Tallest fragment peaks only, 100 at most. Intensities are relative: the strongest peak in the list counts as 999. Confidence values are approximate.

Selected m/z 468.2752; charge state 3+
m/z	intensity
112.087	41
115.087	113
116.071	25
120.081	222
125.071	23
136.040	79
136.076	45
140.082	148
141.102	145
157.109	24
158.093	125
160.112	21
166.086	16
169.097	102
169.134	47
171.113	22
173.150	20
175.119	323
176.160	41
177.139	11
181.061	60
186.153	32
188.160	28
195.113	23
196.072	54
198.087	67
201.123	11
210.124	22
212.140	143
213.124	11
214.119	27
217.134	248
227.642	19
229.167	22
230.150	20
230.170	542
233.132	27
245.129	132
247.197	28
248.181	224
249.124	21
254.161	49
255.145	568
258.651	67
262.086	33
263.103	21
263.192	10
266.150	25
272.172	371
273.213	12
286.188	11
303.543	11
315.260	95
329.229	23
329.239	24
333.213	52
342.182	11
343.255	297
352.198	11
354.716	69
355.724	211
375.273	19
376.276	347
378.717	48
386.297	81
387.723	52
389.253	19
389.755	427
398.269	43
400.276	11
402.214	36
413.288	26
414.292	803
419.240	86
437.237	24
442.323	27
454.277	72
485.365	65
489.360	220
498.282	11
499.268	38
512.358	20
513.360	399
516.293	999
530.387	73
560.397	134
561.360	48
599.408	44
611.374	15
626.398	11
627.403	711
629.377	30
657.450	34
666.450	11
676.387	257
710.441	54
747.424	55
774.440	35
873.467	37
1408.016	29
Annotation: 112.087 immonium R-NH3; 120.081 immonium F; 157.109 y1-H2O; 158.093 y1-NH3; 171.113 internal-AV; 175.119 y1; 210.124 y3++; 214.119 internal-VN; 217.134 internal-PF-CO; 230.170 whole tag; 245.129 internal-PF; 254.161 y2-H2O; 255.145 y2-NH3; 258.651 y4++; 262.086 internal-NM(+15.99); 272.172 y2; 315.260 a1; 342.182 internal-PFP; 343.255 b1; 386.297 a2; 402.214 y3-NH3; 414.292 b2; 419.240 y3; 485.365 a3; 498.282 y4-H2O; 499.268 y4-NH3; 513.360 b3; 516.293 y4; 599.408 a4; 627.403 b4; 629.377 y5; 710.441 b5-CH4SO; 774.440 b5
Rank 1: (+229.16)-LAVNM(+15.99)IPFPR (confidence 0.99)
Calculated monoisotopic mass: 1401.8005 Da
Precursor error: +2.3 ppm
Intensity explained: 61%
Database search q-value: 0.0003
Observed mass: 1401.804 Da
Stretches of unproven order: none
Another precursor seems to contribute: (+229.16)-LAFDAPALK(+229.16), 3+, precursor 468.63. Ions: 376.276 y1; 489.360 y2; 560.397 y3; 561.360 b3; 657.450 y4; 676.387 b4; 747.424 b5

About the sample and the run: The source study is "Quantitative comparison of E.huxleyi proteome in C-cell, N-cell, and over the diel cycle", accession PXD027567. Source species: Emiliania huxleyi. The digest was prepared with trypsin. Instrument: Q Exactive HF, HCD.